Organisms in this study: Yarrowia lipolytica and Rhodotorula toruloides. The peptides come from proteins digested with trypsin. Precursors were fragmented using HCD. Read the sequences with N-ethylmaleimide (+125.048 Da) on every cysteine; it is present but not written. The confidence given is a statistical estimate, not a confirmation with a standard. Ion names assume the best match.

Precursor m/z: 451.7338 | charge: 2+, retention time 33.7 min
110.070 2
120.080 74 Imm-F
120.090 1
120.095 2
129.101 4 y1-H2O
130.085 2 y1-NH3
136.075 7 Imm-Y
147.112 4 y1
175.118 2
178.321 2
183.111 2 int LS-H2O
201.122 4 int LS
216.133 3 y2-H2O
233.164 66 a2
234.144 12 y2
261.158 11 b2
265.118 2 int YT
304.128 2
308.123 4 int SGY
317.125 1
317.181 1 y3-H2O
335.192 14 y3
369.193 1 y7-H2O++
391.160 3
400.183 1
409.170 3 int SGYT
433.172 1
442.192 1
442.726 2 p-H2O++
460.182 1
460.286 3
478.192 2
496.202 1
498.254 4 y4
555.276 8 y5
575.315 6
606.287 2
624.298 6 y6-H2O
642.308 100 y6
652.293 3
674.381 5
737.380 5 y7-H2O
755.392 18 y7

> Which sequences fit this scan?
FLSGYTSK
Posterior probability: 0.98

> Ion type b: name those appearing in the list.
b2.